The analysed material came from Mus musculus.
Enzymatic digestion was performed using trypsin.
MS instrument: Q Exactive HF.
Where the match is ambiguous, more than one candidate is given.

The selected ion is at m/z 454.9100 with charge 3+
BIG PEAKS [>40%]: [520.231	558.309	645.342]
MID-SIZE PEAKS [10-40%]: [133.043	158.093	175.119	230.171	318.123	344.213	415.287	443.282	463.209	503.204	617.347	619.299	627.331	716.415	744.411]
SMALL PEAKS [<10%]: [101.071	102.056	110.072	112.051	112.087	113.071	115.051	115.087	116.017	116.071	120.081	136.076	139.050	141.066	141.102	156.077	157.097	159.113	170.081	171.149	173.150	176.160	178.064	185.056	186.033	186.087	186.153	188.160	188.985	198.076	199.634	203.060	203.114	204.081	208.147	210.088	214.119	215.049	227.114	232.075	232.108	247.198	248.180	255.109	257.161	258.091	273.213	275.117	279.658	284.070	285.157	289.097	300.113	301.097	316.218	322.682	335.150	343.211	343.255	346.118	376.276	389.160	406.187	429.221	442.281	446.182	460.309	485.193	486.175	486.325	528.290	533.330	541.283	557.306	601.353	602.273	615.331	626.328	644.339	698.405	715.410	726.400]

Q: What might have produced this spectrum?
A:
  (+229.16)-NVDSVVGGAC(+57.02)R (confidence 90%)

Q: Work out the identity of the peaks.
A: 112.09 is R-NH3 immonium, 115.05 is internal GG, 133.04 is C(cam) immonium, 157.10 is internal VG, 158.09 is y1-NH3+, 175.12 is y1+, 186.09 is internal GGA, 204.08 is internal AC(+57.02)-CO, 214.12 is internal VGG, 230.17 is whole tag, 232.08 is internal AC(+57.02), 232.11 is y4++, 285.16 is internal VGGA, 289.10 is internal GAC(+57.02), 316.22 is a1+, 318.12 is y2-NH3+, 335.15 is y2+, 344.21 is b1+, 346.12 is internal GGAC(+57.02), 389.16 is y3-NH3+, 406.19 is y3+, 415.29 is a2+, 443.28 is b2+, 446.18 is y4-NH3+, 463.21 is y4+, 503.20 is y5-NH3+, 520.23 is y5+, 541.28 is b3-NH3+, 558.31 is b3+, 602.27 is y6-NH3+, 617.35 is a4+, 619.30 is y6+, 627.33 is b4-H2O+, 645.34 is b4+, 716.42 is a5+, 726.40 is b5-H2O+, 744.41 is b5+

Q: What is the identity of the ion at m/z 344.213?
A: That's b1+ at m/z 344.213, in other words the first residue (N), charge 1+.

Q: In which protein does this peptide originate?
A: Titin (Ttn, A2ASS6), residues 5009 to 5019.

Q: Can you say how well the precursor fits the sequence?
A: The mass error is +11.5 ppm, as the calculated m/z is 454.9048.